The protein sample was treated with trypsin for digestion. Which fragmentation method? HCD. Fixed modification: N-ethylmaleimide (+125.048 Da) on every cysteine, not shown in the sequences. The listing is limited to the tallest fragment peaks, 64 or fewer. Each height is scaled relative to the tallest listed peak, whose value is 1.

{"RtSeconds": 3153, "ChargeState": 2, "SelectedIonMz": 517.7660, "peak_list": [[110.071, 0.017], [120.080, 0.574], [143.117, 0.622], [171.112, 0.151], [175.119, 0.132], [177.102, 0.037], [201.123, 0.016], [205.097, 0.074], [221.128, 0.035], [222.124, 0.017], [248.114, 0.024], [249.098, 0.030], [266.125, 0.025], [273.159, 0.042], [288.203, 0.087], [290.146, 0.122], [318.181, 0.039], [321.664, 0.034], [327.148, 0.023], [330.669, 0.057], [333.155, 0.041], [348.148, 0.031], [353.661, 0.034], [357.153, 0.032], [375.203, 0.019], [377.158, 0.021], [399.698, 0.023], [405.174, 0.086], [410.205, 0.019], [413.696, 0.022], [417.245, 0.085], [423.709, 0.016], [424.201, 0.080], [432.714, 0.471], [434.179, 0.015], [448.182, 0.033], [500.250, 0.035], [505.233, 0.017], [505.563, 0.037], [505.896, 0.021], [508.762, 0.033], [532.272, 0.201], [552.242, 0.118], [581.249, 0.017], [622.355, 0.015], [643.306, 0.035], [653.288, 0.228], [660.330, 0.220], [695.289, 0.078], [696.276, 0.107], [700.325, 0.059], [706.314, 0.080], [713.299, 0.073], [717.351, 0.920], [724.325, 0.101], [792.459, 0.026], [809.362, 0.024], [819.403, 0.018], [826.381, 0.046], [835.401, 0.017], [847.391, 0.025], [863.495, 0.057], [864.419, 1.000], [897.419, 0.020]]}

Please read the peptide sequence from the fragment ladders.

The precursor at m/z 517.7660, charge 2+, has a neutral mass of 1033.517 Da.

y series, read from the C-terminus, beginning at water plus a proton (19.018):
y1 175.119: +156.101 = R
y2 288.203: +113.084 = L/I
y3 417.245: +129.042 = E
y4 532.272: +115.027 = D
y5 660.330: +128.058 = Q
y6 717.351: +57.021 = G
y7 864.419: +147.068 = F
Subtracting the last y ion from MH+: 170.11 = a gap, perhaps A + V, or G + L/I

We read the b series from the N-terminus, starting from a proton (1.007):
b2 171.112: +170.105 = a gap, perhaps A + V, or G + L/I
b3 318.181: +147.069 = F
b4 375.203: +57.022 = G

The steps fix [170.105]FGQDELR, where a mass stands for residues that they leave open. L = Leu or Ile.

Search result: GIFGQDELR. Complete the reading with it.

The gap of 170.105 is GI, calculated 170.106.
Calculated mass 1033.519 Da; observed 1033.517 Da.

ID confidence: 99%
Fragment matches: y1+ = 175.119 | y2+ = 288.203 | y3+ = 417.245 | y4+ = 532.272 | y5+ = 660.330 | y5++ = 330.669 | y6+ = 717.351 | y7+ = 864.419 | y7++ = 432.714 | b2+ = 171.112 | b3+ = 318.181 | b4+ = 375.203 | y5-NH3+ = 643.306 | y5-H2O++ = 321.664 | y6-NH3+ = 700.325 | y7-NH3+ = 847.391 | y7-H2O++ = 423.709 | y7-NH3++ = 424.201 | a2+ = 143.117 | precursor-H2O++ = 508.762 | internal-FG-CO = 177.102 | internal-FG = 205.097 | internal-FGQ = 333.155 | internal-FGQD = 448.182 | F immonium = 120.080
Apparently also in the isolation window: QHQGFDLATFDDR, 3+, precursor 517.24. Ions: b2+ = 266.125 | y2+ = 290.146 | y3+ = 405.174 | y4+ = 552.242 | y5+ = 653.288 | b6+ = 713.299 | y6+ = 724.325 | b7+ = 826.381 | b8+ = 897.419